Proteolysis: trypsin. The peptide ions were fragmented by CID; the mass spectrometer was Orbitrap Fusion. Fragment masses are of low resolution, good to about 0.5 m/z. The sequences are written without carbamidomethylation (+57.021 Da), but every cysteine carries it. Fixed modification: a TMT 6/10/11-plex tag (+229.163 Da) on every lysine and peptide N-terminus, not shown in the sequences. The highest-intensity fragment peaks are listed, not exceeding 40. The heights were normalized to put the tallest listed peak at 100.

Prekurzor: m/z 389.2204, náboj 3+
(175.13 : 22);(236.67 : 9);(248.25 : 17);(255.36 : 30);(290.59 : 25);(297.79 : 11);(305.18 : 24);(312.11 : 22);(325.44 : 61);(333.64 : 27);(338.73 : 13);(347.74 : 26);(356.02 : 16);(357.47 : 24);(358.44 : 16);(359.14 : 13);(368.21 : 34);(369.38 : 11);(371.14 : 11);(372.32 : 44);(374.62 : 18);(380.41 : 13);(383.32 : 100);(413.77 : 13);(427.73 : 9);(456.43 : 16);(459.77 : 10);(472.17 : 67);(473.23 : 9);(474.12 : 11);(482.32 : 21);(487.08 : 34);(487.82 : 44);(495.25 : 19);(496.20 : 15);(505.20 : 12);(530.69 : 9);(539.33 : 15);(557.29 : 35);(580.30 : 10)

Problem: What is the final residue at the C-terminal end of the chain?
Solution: Arginine [R].

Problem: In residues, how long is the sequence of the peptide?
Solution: It has 7 residues.

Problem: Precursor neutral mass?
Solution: (m/z − 1.00728) × 3 = 1164.639 Da.

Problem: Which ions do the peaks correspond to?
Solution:
y1 175.13
y4++ 305.18
y2 312.11
b4++ 347.74
precursor-H2O+++ 383.32
b5++ 427.73
y3 472.17
y3 iso1 473.23
b3-H2O 539.33
b3 557.29

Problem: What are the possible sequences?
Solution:
1) ILTHCHR: 0.98

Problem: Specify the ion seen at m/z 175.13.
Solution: m/z 175.13 is y1: the last residue (R), charge 1+.

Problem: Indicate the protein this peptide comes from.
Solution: Uncharacterized protein (PAPYR_8592, A0ABQ8UFX9), residues 393 to 399.

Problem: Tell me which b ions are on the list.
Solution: b3, b4 and b5.